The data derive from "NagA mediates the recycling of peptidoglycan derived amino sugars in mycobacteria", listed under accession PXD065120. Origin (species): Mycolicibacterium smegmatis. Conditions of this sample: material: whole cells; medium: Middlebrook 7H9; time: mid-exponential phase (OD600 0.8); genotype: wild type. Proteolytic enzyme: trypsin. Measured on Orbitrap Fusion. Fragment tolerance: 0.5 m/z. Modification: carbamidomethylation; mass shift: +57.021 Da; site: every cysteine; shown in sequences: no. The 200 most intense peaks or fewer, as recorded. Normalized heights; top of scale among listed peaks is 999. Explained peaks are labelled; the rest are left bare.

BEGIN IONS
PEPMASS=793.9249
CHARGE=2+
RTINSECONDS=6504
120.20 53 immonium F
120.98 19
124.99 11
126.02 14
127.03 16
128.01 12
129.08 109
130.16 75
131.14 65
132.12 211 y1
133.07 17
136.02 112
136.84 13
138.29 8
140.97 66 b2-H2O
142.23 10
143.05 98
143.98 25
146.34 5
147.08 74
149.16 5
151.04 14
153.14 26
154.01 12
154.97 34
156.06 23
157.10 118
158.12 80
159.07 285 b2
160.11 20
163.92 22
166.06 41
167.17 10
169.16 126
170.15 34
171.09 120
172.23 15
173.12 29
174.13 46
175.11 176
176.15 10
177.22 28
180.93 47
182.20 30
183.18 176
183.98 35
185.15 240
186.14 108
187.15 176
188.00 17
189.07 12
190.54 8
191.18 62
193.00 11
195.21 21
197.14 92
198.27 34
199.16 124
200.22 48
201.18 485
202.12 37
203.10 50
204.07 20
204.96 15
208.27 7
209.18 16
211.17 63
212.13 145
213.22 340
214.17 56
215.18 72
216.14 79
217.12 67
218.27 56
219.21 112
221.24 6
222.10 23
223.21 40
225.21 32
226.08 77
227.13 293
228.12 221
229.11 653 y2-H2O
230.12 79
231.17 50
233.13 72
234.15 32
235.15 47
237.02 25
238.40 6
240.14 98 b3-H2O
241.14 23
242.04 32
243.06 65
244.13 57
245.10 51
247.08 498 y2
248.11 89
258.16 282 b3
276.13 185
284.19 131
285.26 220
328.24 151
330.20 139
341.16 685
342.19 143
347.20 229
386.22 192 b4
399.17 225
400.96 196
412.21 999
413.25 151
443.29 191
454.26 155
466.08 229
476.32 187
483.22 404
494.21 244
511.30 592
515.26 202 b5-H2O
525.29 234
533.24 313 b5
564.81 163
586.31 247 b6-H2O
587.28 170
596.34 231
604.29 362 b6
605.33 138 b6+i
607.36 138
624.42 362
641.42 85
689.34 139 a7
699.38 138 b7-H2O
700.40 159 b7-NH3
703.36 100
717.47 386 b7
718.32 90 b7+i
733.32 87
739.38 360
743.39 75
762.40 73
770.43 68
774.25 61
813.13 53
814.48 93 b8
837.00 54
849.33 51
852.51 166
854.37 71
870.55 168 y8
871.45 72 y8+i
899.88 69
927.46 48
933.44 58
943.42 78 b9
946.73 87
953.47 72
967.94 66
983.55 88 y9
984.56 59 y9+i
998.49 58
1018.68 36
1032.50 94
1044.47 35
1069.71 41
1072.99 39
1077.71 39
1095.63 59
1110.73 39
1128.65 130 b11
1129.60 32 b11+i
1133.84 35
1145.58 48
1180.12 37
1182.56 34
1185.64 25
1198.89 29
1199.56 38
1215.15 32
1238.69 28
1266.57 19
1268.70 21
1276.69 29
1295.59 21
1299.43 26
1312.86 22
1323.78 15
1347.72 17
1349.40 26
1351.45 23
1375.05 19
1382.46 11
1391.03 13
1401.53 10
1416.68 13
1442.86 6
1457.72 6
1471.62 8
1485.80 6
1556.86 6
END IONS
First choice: SAVQFALPENAVLDL (0.99)
Formula: C72H115N17O23
Calculated mass: 1585.8352 Da
Bond coverage: 11 of 14
Source protein: Stress responsive A/B barrel domain protein (MSMEI_1964, I7FA61)
Order not fixed by the main ion series: S1-A2, N10-A11, V12-L13